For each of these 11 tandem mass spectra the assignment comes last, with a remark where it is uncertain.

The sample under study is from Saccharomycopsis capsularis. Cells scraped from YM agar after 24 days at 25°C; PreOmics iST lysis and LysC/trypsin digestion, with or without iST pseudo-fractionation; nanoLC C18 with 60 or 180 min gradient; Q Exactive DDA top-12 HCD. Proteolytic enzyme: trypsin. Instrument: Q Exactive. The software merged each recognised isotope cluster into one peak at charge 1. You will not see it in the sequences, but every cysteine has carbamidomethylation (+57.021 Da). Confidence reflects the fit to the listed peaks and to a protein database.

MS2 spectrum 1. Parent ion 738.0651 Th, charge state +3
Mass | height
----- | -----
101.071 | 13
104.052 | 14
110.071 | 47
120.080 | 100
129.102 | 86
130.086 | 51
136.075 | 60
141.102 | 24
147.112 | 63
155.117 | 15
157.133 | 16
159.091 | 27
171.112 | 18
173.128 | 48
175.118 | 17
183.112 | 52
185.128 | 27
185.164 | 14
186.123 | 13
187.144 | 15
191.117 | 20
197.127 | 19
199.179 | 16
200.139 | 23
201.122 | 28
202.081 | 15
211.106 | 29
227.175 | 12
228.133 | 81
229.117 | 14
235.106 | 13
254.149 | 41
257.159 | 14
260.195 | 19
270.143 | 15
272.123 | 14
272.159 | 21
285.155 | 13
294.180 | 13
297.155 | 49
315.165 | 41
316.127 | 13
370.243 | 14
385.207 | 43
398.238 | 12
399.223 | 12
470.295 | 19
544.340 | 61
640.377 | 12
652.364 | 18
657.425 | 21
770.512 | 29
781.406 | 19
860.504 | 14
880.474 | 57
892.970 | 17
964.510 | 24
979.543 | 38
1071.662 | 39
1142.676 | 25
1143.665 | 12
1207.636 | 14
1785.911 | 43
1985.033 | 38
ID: INSLSMEASHAGMIILGGGLIK, 0.99
Precursor error: -0.9 ppm; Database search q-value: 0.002; Measured neutral mass: 2211.173 Da
Labelled peaks:
| m/z | ion |
|---|---|
| 129.10 | y1-H2O |
| 228.13 | b2 |
| 147.11 | y1 |
| 544.34 | y6 |
| 130.09 | y1-NH3 |
| 297.16 | b3-H2O |
| 110.07 | imm. H |
| 315.17 | b3 |
| 1071.66 | y11 |
| 1985.03 | y20 |
| 211.11 | b2-NH3 |
| 770.51 | y8 |
| 1142.68 | y12 |
| 200.14 | a2 |
| 657.43 | y7 |
| 260.20 | y2 |
| 470.30 | y5-NH3 |
| 892.97 | y18(2+) |
| 187.14 | y3(2+) |
| 104.05 | imm. M |
| 285.16 | internal LGGG |
| 640.38 | y13(2+) |

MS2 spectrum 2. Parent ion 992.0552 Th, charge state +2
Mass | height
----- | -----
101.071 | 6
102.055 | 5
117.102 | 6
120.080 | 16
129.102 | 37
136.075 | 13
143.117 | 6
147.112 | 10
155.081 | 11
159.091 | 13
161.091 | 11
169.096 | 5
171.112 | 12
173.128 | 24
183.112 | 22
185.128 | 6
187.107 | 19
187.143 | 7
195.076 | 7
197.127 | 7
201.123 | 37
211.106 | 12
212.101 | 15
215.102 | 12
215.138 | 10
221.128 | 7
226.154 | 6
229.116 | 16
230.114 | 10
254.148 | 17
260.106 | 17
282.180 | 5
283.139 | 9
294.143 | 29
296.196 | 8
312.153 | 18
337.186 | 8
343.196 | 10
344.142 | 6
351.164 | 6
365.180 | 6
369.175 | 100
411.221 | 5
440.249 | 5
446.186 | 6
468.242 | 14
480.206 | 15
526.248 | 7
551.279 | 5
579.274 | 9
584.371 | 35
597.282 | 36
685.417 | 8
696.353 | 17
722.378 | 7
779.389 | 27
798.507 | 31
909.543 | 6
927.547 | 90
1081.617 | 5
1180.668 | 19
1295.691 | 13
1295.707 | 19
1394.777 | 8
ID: KITQITIEPGVDVEVTVAA, 0.90
Precursor error: +1.1 ppm; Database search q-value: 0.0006; Measured neutral mass: 1982.096 Da
Labelled peaks:
| m/z | ion |
|---|---|
| 369.18 | internal PGVD |
| 927.55 | b8 |
| 597.28 | internal PGVDVE |
| 584.37 | b5 |
| 798.51 | b7 |
| 1180.67 | b11 |
| 1295.71 | b12 |
| 254.15 | internal PGV |
| 468.24 | internal PGVDV |
| 161.09 | y2 |
| 343.20 | y4-H2O |
| 685.42 | b6 |
| 1394.78 | b13 |
| 909.54 | b8-H2O |
| 101.07 | imm. Q |
| 344.14 | internal DVE |
| 102.06 | imm. E |
| 1081.62 | b10 |

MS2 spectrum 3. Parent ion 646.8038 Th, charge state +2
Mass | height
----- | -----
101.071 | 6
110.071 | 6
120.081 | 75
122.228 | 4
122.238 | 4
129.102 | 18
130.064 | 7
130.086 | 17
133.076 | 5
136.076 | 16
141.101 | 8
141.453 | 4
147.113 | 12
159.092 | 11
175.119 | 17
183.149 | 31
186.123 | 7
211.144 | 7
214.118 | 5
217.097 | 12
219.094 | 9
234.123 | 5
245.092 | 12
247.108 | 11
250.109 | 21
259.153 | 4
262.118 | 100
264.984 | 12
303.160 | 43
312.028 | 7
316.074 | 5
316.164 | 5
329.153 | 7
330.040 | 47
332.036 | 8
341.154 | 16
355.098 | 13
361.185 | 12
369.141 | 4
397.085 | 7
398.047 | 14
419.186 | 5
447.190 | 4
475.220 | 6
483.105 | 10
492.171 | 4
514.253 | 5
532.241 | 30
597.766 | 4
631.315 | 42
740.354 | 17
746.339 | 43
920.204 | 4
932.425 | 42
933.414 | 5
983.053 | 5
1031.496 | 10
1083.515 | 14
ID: FNVWDVGGQDR, 0.99
Precursor error: -1.2 ppm; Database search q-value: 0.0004; Measured neutral mass: 1291.593 Da
Labelled peaks:
| m/z | ion |
|---|---|
| 262.12 | b2 |
| 120.08 | imm. F |
| 746.34 | y7 |
| 932.43 | y8 |
| 631.32 | y6 |
| 532.24 | y5 |
| 175.12 | y1 |
| 245.09 | b2-NH3 |
| 361.19 | b3 |
| 159.09 | imm. W |
| 1031.50 | y9 |
| 186.12 | internal NV-CO |
| 475.22 | y4 |
| 101.07 | imm. Q |
| 234.12 | a2 |
| 214.12 | internal NV |
| 316.16 | y6(2+) |

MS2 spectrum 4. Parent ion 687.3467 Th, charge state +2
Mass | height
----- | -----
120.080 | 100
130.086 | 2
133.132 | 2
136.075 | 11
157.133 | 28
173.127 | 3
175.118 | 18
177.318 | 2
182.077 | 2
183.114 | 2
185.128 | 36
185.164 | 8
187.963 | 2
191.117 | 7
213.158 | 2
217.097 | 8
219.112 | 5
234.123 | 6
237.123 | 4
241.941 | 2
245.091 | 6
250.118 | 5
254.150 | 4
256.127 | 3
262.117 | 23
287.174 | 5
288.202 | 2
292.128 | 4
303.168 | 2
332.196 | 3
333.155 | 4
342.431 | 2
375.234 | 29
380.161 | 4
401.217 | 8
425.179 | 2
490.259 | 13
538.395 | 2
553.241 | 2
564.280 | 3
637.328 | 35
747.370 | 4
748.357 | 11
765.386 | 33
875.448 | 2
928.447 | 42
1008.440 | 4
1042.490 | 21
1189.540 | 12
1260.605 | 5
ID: LAFNYQFDSIR, 0.99
Precursor error: +0.9 ppm; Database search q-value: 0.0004; Measured neutral mass: 1372.679 Da
Labelled peaks:
| m/z | ion |
|---|---|
| 120.08 | imm. F |
| 928.45 | y7 |
| 185.13 | b2 |
| 637.33 | y5 |
| 765.39 | y6 |
| 375.23 | y3 |
| 157.13 | a2 |
| 262.12 | internal FN |
| 1042.49 | y8 |
| 175.12 | y1 |
| 490.26 | y4 |
| 136.08 | imm. Y |
| 748.36 | y6-NH3 |
| 191.12 | internal AF-CO |
| 234.12 | internal FN-CO |
| 1260.61 | y10 |
| 219.11 | internal AF |
| 333.16 | internal AFN |
| 292.13 | internal YQ |
| 747.37 | y6-H2O |
| 332.20 | b3 |
| 553.24 | internal FNYQ |
| 425.18 | internal FNY |
| 288.20 | y2 |

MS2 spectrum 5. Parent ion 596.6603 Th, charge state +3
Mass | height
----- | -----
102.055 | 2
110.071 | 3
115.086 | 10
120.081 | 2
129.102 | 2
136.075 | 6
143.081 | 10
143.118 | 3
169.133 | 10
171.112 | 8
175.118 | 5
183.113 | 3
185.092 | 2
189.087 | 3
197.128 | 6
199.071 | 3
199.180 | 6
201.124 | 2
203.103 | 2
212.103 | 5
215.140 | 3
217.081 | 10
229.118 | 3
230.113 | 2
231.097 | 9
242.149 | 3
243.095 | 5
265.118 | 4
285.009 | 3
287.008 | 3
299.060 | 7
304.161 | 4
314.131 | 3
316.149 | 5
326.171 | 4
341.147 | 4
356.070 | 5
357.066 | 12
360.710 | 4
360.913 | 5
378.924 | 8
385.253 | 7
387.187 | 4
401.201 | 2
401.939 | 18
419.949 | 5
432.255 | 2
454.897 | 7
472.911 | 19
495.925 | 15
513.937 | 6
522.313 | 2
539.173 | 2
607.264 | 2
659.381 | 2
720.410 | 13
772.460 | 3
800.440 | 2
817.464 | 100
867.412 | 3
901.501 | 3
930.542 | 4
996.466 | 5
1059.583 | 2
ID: AASDVAITELPPTHPIR, 0.99
Precursor error: +0.7 ppm; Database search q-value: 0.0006; Measured neutral mass: 1786.959 Da
Labelled peaks:
| m/z | ion |
|---|---|
| 817.46 | y7 |
| 720.41 | y6 |
| 143.08 | b2 |
| 115.09 | a2 |
| 385.25 | y3 |
| 175.12 | y1 |
| 212.10 | b3-H2O |
| 360.71 | y6(2+) |
| 930.54 | y8 |
| 110.07 | imm. H |
| 102.06 | imm. E |
| 800.44 | y7-NH3 |
| 522.31 | y4 |
| 230.11 | b3 |
| 1059.58 | y9 |

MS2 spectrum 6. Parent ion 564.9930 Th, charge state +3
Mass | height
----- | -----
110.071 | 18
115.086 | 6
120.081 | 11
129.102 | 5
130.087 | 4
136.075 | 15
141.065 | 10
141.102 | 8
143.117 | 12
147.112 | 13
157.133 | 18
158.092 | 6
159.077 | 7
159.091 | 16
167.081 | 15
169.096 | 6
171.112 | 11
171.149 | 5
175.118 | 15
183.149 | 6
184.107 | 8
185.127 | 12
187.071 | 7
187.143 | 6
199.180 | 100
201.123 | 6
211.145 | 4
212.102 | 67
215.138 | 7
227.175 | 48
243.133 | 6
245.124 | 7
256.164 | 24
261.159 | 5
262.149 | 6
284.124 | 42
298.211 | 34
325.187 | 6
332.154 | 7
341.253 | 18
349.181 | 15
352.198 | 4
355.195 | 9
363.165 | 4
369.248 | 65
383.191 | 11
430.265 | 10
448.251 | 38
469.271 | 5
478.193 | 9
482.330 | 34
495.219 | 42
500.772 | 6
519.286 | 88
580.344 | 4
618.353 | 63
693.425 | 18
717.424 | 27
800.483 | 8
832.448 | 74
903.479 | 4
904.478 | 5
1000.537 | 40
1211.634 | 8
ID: IIAAIPNPADVVAVSSR, 0.99
Precursor error: +0.1 ppm; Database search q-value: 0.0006; Measured neutral mass: 1691.957 Da
Labelled peaks:
| m/z | ion |
|---|---|
| 199.18 | a2 |
| 519.29 | y5 |
| 832.45 | y8 |
| 212.10 | internal PN |
| 369.25 | b4 |
| 618.35 | y6 |
| 227.18 | b2 |
| 495.22 | internal PNPAD |
| 284.12 | internal PAD |
| 1000.54 | y10 |
| 448.25 | y4 |
| 298.21 | b3 |
| 482.33 | b5 |
| 717.42 | y7 |
| 256.16 | internal IAA |
| 157.13 | internal IA-CO |
| 341.25 | a4 |
| 693.43 | b7 |
| 349.18 | y3 |
| 175.12 | y1 |
| 143.12 | internal VA-CO |
| 185.13 | internal IA |
| 171.11 | internal VA |
| 383.19 | internal PADV |
| 184.11 | internal PN-CO |
| 141.10 | internal PA-CO |
| 1211.63 | y12 |
| 159.08 | internal AD-CO |
| 187.07 | internal AD |
| 332.15 | y3-NH3 |
| 245.12 | y2-NH3 |
| 158.09 | y1-NH3 |
| 262.15 | y2 |
| 325.19 | internal IPN |
| 169.10 | internal PA |
| 500.77 | y10(2+) |
| 903.48 | y9 |

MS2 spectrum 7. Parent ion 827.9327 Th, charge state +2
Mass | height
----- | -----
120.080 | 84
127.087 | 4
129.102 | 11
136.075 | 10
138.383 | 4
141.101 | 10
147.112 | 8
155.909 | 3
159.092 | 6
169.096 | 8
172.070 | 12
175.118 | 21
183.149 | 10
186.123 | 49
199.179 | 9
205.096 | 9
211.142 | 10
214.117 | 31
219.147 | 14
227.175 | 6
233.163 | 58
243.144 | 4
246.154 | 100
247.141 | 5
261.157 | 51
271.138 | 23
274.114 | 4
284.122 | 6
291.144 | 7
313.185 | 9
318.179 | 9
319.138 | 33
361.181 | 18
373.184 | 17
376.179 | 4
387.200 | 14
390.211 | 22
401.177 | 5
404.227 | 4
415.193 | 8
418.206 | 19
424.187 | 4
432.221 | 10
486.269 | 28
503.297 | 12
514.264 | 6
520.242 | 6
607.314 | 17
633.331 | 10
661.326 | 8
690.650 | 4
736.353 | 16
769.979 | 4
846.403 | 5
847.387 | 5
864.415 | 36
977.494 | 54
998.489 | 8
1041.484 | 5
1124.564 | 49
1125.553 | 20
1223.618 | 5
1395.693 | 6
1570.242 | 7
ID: IFGNVFLQEFVDAR, 0.99
Precursor error: -0.4 ppm; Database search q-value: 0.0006; Measured neutral mass: 1653.851 Da
Labelled peaks:
| m/z | ion |
|---|---|
| 246.15 | y2 |
| 120.08 | imm. F |
| 233.16 | a2 |
| 977.49 | y8 |
| 261.16 | b2 |
| 1124.56 | y9 |
| 186.12 | internal NV-CO |
| 864.42 | y7 |
| 319.14 | internal FGN |
| 214.12 | internal NV |
| 271.14 | internal GNV |
| 175.12 | y1 |
| 418.21 | internal FGNV |
| 361.18 | y3 |
| 607.31 | y5 |
| 736.35 | y6 |
| 219.15 | internal VF-CO |
| 172.07 | internal GN |
| 432.22 | b4 |
| 318.18 | b3 |
| 205.10 | internal FG |
| 415.19 | b4-NH3 |
| 661.33 | b6-NH3 |
| 514.26 | b5-NH3 |
| 846.40 | y7-H2O |
| 847.39 | y7-NH3 |
| 247.14 | internal VF |
| 404.23 | a4 |
| 243.14 | b2-H2O |

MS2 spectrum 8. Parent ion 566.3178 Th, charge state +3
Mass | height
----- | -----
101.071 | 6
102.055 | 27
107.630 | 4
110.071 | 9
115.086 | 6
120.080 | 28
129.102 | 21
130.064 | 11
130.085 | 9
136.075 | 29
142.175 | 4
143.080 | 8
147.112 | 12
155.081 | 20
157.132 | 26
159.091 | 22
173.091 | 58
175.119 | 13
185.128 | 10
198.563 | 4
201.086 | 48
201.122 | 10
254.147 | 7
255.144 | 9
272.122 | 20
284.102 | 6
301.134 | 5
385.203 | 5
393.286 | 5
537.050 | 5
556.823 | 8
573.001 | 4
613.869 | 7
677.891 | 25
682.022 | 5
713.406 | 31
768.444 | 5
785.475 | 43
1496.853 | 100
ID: AEAAELLVDRFPLPR, 0.90
Precursor error: +0.5 ppm; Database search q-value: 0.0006; Measured neutral mass: 1695.932 Da
Labelled peaks:
| m/z | ion |
|---|---|
| 1496.85 | y13 |
| 173.09 | a2 |
| 201.09 | b2 |
| 785.48 | y6 |
| 713.41 | y12(2+) |
| 120.08 | imm. F |
| 102.06 | imm. E |
| 677.89 | y11(2+) |
| 272.12 | b3 |
| 175.12 | y1 |
| 255.14 | y2-NH3 |
| 556.82 | y9(2+) |
| 143.08 | internal AA |
| 115.09 | internal AA-CO |
| 768.44 | y6-NH3 |
| 385.20 | internal AAEL |

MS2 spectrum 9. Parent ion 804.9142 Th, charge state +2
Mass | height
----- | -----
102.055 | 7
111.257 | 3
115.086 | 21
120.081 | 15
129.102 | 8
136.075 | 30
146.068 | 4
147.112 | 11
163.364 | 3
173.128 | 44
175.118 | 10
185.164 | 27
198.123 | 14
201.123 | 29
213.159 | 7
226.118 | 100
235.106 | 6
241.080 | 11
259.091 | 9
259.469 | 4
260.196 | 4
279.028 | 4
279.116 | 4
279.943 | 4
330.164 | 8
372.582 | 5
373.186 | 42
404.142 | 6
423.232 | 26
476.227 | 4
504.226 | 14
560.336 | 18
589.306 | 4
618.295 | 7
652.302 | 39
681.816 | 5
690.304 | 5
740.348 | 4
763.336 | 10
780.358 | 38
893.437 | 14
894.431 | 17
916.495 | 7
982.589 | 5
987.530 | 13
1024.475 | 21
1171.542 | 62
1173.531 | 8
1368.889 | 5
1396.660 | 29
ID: VIPQFMLQGGDFTR, 0.99
Precursor error: +0.5 ppm; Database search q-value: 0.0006; Measured neutral mass: 1607.814 Da
Labelled peaks:
| m/z | ion |
|---|---|
| 1171.54 | y10 |
| 373.19 | internal PQF |
| 652.30 | y6 |
| 780.36 | y7 |
| 1396.66 | y12 |
| 185.16 | a2 |
| 423.23 | y3 |
| 1024.48 | y9 |
| 120.08 | imm. F |
| 504.23 | y9-NH3(2+) |
| 893.44 | y8 |
| 763.34 | y7-NH3 |
| 175.12 | y1 |
| 213.16 | b2 |

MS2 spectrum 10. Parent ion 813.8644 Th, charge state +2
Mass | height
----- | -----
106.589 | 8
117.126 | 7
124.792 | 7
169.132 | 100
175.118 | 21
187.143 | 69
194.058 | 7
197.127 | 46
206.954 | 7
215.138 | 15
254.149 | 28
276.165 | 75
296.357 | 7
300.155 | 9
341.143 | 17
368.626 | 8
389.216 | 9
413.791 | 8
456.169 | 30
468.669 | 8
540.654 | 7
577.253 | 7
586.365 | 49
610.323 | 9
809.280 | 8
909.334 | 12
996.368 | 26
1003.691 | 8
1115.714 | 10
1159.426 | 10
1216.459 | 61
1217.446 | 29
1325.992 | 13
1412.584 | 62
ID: TIPVGYSSNDDSDTR, 0.90
Precursor error: -1.6 ppm; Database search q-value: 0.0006; Measured neutral mass: 1625.714 Da
Labelled peaks:
| m/z | ion |
|---|---|
| 276.17 | y2 |
| 187.14 | a2 |
| 1412.58 | y13 |
| 1216.46 | y11 |
| 197.13 | b2-H2O |
| 254.15 | internal PVG |
| 175.12 | y1 |
| 215.14 | b2 |

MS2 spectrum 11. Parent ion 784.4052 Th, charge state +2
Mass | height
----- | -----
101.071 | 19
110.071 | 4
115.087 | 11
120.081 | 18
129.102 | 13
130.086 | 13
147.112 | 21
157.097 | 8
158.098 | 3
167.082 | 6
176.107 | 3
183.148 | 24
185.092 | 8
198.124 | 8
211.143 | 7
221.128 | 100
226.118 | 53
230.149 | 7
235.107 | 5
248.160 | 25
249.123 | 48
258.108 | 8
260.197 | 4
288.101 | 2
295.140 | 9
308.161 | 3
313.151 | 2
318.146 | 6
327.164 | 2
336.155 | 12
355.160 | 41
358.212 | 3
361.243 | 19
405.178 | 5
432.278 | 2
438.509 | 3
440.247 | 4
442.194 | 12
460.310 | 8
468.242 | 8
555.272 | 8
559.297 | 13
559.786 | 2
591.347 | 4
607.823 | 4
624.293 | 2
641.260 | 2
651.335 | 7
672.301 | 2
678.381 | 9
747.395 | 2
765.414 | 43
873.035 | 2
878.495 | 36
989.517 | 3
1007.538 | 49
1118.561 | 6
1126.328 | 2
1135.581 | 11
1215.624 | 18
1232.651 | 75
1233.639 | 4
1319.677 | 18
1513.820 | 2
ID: TFAP[Oxidation]QEISSMVLTK, 0.60
Measured neutral mass: 1566.796 Da
Labelled peaks:
| m/z | ion |
|---|---|
| 221.13 | a2 |
| 1007.54 | y9 |
| 249.12 | b2 |
| 765.41 | y7 |
| 878.50 | y8 |
| 248.16 | y2 |
| 147.11 | y1 |
| 101.07 | imm. Q |
| 361.24 | y3 |
| 1319.68 | y12 |
| 120.08 | imm. F |
| 129.10 | y1-H2O |
| 130.09 | y1-NH3 |
| 559.30 | y10-H2O(2+) |
| 442.19 | internal AP[Oxidation]QE |
| 678.38 | y6 |
| 258.11 | internal QE |
| 185.09 | internal AP[Oxidation] |
| 157.10 | internal AP[Oxidation]-CO |
| 460.31 | y4 |
| 230.15 | y2-H2O |
| 651.34 | y12-H2O(2+) |
| 318.15 | internal SMV |
| 1118.56 | y10-NH3 |
| 405.18 | internal SSMV |
| 591.35 | y5 |
| 989.52 | y9-H2O |
| 747.40 | y7-H2O |
| 672.30 | b6-H2O |
| 559.79 | y10-NH3(2+) |
| 313.15 | internal AP[Oxidation]Q |